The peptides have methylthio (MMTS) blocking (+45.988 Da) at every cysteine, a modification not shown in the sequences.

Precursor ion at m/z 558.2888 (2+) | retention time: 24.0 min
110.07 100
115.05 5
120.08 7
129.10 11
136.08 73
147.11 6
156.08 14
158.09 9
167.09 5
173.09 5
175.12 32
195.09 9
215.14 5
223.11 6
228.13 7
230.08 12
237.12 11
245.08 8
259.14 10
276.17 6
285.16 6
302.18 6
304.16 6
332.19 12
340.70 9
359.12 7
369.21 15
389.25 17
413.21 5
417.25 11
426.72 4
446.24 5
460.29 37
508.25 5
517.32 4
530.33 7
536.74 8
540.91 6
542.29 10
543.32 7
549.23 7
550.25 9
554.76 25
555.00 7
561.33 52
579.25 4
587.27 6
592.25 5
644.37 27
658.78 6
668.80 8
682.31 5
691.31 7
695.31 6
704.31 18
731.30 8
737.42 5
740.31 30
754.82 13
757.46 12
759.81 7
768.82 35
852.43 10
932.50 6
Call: GGDEINIIER
Certainty: 0.99
Elemental formula: C46H78N14O18; Precursor error: +1.1 ppm; Matched intensity: 16%; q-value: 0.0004
Assigned peaks:
110.07 100 ?
115.05 5 b2
120.08 7 ?
129.10 11 ?
136.08 73 ?
147.11 6 ?
156.08 14 ?
158.09 9 y1-NH3
167.09 5 ?
173.09 5 ?
175.12 32 y1
195.09 9 ?
215.14 5 ?
223.11 6 ?
228.13 7 ?
230.08 12 b3
237.12 11 ?
245.08 8 ?
259.14 10 ?
276.17 6 ?
285.16 6 ?
302.18 6 ?
304.16 6 y2
332.19 12 ?
340.70 9 ?
359.12 7 b4
369.21 15 ?
389.25 17 ?
413.21 5 ?
417.25 11 y3
426.72 4 ?
446.24 5 ?
460.29 37 ?
508.25 5 ?
517.32 4 ?
530.33 7 y4
536.74 8 ?
540.91 6 ?
542.29 10 ?
543.32 7 ?
549.23 7 ?
550.25 9 ?
554.76 25 ?
555.00 7 ?
561.33 52 ?
579.25 4 ?
587.27 6 ?
592.25 5 ?
644.37 27 y5
658.78 6 ?
668.80 8 ?
682.31 5 b7-NH3
691.31 7 ?
695.31 6 ?
704.31 18 ?
731.30 8 ?
737.42 5 ?
740.31 30 ?
754.82 13 ?
757.46 12 y6
759.81 7 ?
768.82 35 ?
852.43 10 ?
932.50 6 ?

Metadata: Digestion: trypsin. Spectra were acquired by HCD fragmentation; the instrument was Orbitrap Exploris 480.